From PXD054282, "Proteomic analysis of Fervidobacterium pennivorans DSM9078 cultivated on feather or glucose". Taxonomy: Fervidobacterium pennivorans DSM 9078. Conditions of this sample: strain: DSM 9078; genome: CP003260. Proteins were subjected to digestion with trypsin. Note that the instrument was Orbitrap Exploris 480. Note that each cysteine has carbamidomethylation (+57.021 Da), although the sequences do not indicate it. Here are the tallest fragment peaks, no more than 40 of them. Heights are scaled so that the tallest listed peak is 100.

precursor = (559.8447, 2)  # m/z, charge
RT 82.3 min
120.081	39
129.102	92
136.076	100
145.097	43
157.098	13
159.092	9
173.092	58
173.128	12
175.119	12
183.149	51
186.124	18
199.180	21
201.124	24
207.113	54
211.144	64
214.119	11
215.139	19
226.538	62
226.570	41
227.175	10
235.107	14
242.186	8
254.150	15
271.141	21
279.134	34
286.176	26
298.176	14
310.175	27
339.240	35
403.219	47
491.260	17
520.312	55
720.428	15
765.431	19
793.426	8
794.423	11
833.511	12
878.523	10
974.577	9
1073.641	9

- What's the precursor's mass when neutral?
  The value is 1117.675 Da, the product of (m/z − 1.00728) and 2.

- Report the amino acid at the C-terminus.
  Tyrosine, symbol Y.

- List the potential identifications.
  TALISIPLKY, probability 99%

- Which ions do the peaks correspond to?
  136.076 = imm(Y), 145.097 = a2, 173.092 = b2, 286.176 = b3, 298.176 = internal SIP, 310.175 = y2, 339.240 = internal PLK, 520.312 = y4, 720.428 = y6, 833.511 = y7

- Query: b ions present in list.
  b2 and b3.

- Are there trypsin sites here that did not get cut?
  1; cleavage was missed after K9.